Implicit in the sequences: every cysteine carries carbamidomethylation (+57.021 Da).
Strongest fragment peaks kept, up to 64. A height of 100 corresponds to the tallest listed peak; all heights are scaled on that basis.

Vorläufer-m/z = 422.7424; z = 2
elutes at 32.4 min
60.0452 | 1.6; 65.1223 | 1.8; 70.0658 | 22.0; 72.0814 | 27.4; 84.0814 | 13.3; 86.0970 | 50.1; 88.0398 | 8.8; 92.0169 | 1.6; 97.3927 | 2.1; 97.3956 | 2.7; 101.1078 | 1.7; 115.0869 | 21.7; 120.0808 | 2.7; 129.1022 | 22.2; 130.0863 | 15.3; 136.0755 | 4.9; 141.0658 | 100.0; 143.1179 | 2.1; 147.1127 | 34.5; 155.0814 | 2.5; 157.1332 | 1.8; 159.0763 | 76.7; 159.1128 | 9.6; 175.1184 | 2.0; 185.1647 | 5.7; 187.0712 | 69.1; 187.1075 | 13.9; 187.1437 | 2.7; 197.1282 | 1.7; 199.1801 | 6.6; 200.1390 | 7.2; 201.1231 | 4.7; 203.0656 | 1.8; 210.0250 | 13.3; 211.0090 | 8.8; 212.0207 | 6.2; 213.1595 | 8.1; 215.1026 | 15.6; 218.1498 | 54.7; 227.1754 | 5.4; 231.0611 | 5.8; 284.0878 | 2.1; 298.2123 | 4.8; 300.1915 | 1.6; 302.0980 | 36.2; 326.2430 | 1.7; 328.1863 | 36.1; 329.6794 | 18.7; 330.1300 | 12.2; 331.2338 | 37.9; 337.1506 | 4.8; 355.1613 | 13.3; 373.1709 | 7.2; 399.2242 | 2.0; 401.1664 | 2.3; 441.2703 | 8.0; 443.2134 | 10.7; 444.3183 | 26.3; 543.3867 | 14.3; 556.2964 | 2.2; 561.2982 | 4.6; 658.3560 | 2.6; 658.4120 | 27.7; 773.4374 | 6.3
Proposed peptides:
* ADDVIIAK (0.99)
Modifications: none; Monoisotopic mass: 843.4702 Da; Bond coverage: 7 of 7; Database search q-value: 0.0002; Neutral mass: 843.470 Da; Residues the ladder does not order: none
Explained peaks: a2 (159.0763), b2 (187.0712), y2 (218.1498), Imm-L/I (86.0970), y3 (331.2338), b3 (302.0980), internal DVI (328.1863), y1 (147.1127), y6 (658.4120), Imm-V (72.0814), y4 (444.3183), y1-H2O (129.1022), internal DV (215.1026), y1-NH3 (130.0863), y5 (543.3867), internal DV-CO (187.1075), Imm-K-NH3 (84.0814), internal DDV (330.1300), internal DDVI (443.2134), Imm-D (88.0398), internal VI (213.1595), internal DVII (441.2703), y2-H2O (200.1390), a4 (373.1709), internal II-CO (199.1801), y7 (773.4374), internal DD (231.0611), internal VI-CO (185.1647), internal II (227.1754), internal IIA (298.2123), y2-NH3 (201.1231), b4 (401.1664), b3-H2O (284.0878), internal DD-CO (203.0656), Imm-K (101.1078), internal VII (326.2430)

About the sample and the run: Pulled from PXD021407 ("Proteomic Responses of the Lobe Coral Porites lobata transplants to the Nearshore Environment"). Origin (species): Porites lobata. Coral host S9 fraction in 6 M urea, centrifuged to remove zooxanthellae; reduced, alkylated, trypsin-digested; nanoLC C18 (5-35% acetonitrile, 90 min) on Q Exactive, top-20 DDA, triplicate injections, QC every 5th injection. Sample details: material: coral fragment; extract: host S9 post-mitochondrial protein fraction, tryptic digest. Protease for the digest: trypsin. Fragmentation: HCD; instrument: Q Exactive.